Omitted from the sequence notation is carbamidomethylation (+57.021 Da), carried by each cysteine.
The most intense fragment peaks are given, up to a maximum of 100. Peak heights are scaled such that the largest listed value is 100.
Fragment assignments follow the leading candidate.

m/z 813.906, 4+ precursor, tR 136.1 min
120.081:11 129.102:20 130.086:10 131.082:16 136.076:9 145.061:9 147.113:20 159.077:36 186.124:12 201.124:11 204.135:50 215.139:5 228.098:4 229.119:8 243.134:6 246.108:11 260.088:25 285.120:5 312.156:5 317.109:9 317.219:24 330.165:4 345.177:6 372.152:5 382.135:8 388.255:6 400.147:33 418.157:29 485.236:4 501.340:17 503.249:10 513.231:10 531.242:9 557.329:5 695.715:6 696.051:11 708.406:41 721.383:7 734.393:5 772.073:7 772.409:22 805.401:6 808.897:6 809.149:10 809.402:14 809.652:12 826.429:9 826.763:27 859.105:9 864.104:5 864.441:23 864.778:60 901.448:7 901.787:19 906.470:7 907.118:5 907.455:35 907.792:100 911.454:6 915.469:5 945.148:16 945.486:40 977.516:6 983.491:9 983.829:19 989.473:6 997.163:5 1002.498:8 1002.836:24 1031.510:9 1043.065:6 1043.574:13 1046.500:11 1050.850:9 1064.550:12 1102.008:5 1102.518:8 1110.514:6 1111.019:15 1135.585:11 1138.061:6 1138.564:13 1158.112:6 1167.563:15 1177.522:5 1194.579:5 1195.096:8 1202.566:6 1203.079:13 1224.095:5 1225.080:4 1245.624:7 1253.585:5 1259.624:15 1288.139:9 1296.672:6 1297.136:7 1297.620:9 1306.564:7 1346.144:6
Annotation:
ion	m/z
y1	147.11
y2	204.14
y3	317.22
y4	388.26
y5	501.34
y13(2+)	708.41
y19(2+)	1043.57
y19(3+)	696.05
y20(3+)	734.39
y21(2+)	1158.11
y21(3+)	772.41
y22(3+)	826.76
y23(2+)	1296.67
y23(3+)	864.78
y24(3+)	907.79
y25(3+)	945.49
y26(3+)	983.83
y27(3+)	1002.84
y29(3+)	1050.85
b2	159.08
b3	246.11
b5	418.16
b6	531.24
y1-H2O	129.10
y1-NH3	130.09
y2-H2O	186.12
y23-NH3(2+)	1288.14
b3-H2O	228.10
b4-H2O	285.12
b5-H2O	400.15
b6-H2O	513.23
a2	131.08
a6	503.25
p-H2O(4+)	809.15
p-NH3(4+)	809.40
internal-GS	145.06
internal-LS	201.12
internal-IE-CO	215.14
internal-DI	229.12
internal-IE	243.13
internal-SGD	260.09
internal-GSGD	317.11
Imm-Y	136.08
p-NH3(4+)+i	809.65
Top candidate: TGSGDIENYNDATQVRDCRLSGLLDLALGK with an M+1 precursor
Chance of being right: 80%
Competing matches: TGSGDIEN(+0.98)YNDATQVRDCRLSGLLDLALGK (5%)
Measured neutral mass: 3251.595 Da (M+1 peak)

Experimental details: This sample is of Homo sapiens origin. Sample details: material: stimulated saliva; extract: LysC and trypsin digest; method: nano-LC C18 reversed phase, Q Exactive HF, top12 DDA HCD. The protease here was trypsin. Tandem mass spectra were obtained by HCD.